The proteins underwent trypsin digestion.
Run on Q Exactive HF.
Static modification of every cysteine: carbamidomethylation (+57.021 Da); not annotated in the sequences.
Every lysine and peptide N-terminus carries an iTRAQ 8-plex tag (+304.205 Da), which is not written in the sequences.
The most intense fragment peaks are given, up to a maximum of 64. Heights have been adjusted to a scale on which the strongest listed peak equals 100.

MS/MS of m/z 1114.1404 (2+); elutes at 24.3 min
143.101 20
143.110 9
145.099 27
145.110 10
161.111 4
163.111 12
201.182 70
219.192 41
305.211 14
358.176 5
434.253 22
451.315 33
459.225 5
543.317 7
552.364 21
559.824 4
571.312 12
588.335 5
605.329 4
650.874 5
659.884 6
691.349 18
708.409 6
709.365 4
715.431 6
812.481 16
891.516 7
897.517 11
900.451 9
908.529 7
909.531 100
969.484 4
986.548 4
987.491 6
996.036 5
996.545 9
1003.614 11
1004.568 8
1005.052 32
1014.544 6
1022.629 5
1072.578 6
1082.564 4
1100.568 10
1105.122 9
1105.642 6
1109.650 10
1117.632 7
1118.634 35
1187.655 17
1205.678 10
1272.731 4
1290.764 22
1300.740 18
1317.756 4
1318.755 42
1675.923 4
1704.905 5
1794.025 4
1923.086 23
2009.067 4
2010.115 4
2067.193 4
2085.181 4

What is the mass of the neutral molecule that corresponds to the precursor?
2226.266 Da, where the mass equals 2 times (m/z − 1.00728).

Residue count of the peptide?
The peptide has 11 residues.

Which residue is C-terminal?
Lysine, i.e. K.

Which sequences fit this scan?
1. EHKDSLPPYTK: 0.99

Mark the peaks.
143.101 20 n/a
143.110 9 n/a
145.099 27 n/a
145.110 10 n/a
161.111 4 n/a
163.111 12 n/a
201.182 70 n/a
219.192 41 n/a
305.211 14 whole tag
358.176 5 internal PPY
434.253 22 b_1
451.315 33 y_1
459.225 5 internal PPYT
543.317 7 a_2
552.364 21 y_2
559.824 4 n/a
571.312 12 b_2
588.335 5 n/a
605.329 4 n/a
650.874 5 b_6-H2O++
659.884 6 b_6++
691.349 18 n/a
708.409 6 b_7++
709.365 4 n/a
715.431 6 y_3
812.481 16 y_4
891.516 7 y_5-H2O
897.517 11 y_10++
900.451 9 n/a
908.529 7 n/a
909.531 100 y_5
969.484 4 n/a
986.548 4 n/a
987.491 6 n/a
996.036 5 n/a
996.545 9 n/a
1003.614 11 b_3
1004.568 8 n/a
1005.052 32 n/a
1014.544 6 n/a
1022.629 5 y_6
1072.578 6 n/a
1082.564 4 n/a
1100.568 10 n/a
1105.122 9 precursor-H2O++
1105.642 6 precursor-NH3++
1109.650 10 y_7
1117.632 7 n/a
1118.634 35 b_4
1187.655 17 b_5-H2O
1205.678 10 b_5
1272.731 4 n/a
1290.764 22 a_6
1300.740 18 b_6-H2O
1317.756 4 n/a
1318.755 42 b_6
1675.923 4 b_9
1704.905 5 n/a
1794.025 4 y_10
1923.086 23 n/a
2009.067 4 n/a
2010.115 4 n/a
2067.193 4 n/a
2085.181 4 n/a

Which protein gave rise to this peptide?
Hemocyanin subunit L3 (C7M84_018735, A0A423SGT1), residues 416 to 426; number of other genes with the same peptide: 7.

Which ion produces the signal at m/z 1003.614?
The peak at m/z 1003.614 comes from b_3, that is, the first 3 residues (EHK), charge 1+.

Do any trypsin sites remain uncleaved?
Number missed: 1, directly after K3.